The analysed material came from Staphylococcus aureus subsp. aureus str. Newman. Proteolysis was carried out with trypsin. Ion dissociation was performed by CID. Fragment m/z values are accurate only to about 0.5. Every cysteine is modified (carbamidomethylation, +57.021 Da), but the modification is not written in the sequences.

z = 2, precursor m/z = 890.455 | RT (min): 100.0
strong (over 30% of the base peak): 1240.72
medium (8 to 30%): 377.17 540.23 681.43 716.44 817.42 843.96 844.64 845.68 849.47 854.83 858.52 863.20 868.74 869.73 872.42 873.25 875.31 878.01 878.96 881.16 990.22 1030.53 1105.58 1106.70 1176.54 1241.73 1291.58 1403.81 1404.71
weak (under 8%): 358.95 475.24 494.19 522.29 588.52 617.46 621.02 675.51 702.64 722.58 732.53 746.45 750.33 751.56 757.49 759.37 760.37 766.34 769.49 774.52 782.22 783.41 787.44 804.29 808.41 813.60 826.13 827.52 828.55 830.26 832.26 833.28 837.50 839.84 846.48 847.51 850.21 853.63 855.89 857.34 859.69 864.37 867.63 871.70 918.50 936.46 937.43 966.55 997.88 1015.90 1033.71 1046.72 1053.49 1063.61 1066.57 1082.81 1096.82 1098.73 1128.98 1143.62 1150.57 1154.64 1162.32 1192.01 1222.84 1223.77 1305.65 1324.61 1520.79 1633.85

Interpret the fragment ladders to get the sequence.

Precursor neutral mass is 1778.895 Da (m/z 890.455, charge state 2+).

y-ion series, C-terminus onward, starting at 19.018 (water plus a proton):
y ion 475.24: +456.22 = a gap (residues unknown)
y ion 588.52: +113.28 = L/I
y ion 716.44: +127.92 = K/Q
y ion 844.64: +128.20 = K/Q
y ion 1030.53: +185.89 = W
y ion 1143.62: +113.09 = L/I
y ion 1240.72: +97.10 = P
y ion 1403.81: +163.09 = Y
The last y ion falls 376.09 short of MH+, which corresponds to a gap (residues unknown)

b ions, from the N-terminus, starting at a proton (1.007):
b ion 377.17: +376.16 = a gap (residues unknown)
b ion 540.23: +163.06 = Y
b ion 750.33: +210.10 = tentatively L/I + P, order unknown
b ion 936.46: +186.13 = W
b ion 1305.65: +369.19 = a gap (residues unknown)
b ion 1520.79: +215.14 = tentatively K/Q + S, or N + T, order unknown
b ion 1633.85: +113.06 = L/I
From: last b ion; to: whole peptide (MH+ - H2O); difference: 128.04 = K/Q

Reading, N- to C-terminus: <gap 376.16>YPLW(K/Q)(K/Q)L<gap 215.14>L(K/Q) (unresolved stretches are given as masses). Any L could be I.

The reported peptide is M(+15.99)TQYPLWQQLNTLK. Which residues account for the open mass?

- M(+15.99)TQ: calculated 376.142, observed 376.16
- NT: calculated 215.091, observed 215.14
The peptide's calculated mass is 1778.903 Da.

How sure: near certain, 99%
What each peak is:
377.17	b3
475.24	y4
522.29	b4-H2O
540.23	b4
588.52	y5
716.44	y6
750.33	b6
817.42	y13++
827.52	y7-NH3
844.64	y7
845.68	y7 iso1
918.50	b7-H2O
936.46	b7
1030.53	y8
1143.62	y9
1223.77	y10-NH3
1240.72	y10
1241.73	y10 iso1
1305.65	b10
1403.81	y11
1404.71	y11 iso1
1520.79	b12
1633.85	b13